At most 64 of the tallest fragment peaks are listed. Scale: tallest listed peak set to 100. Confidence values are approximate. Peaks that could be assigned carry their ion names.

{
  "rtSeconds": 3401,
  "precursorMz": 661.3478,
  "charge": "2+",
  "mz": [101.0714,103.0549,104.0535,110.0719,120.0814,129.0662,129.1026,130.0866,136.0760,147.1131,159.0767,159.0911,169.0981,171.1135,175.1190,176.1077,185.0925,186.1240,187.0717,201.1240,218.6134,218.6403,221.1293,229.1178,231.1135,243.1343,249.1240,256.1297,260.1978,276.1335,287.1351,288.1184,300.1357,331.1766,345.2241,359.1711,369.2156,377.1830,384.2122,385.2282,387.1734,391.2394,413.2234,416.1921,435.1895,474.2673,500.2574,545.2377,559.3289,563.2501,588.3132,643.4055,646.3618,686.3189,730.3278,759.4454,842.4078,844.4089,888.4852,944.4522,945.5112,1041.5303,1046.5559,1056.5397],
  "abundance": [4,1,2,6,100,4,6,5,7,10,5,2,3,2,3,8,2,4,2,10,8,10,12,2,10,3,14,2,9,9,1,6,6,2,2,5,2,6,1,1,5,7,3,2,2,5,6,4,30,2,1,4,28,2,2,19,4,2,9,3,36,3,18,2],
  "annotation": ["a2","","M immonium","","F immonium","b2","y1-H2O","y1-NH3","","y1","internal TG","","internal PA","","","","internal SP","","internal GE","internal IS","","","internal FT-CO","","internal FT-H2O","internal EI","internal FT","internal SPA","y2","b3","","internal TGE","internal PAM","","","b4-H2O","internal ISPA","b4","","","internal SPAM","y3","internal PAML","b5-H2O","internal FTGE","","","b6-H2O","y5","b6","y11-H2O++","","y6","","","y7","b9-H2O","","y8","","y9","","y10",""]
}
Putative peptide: GAFTGEISPAMLK 99%
Bond coverage: 10 of 12
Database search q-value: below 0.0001
Source protein: Triosephosphate isomerase (Tpi, P29613)
Position in protein: 71-83
Protein's organism: Drosophila melanogaster
Measured neutral mass: 1320.681 Da

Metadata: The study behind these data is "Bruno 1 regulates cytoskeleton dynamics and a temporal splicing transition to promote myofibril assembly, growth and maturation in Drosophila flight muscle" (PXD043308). Taxonomy: Drosophila melanogaster. Sample details: material: flight muscle. The proteins had been digested by trypsin. Which instrument and fragmentation? Q Exactive HF and HCD.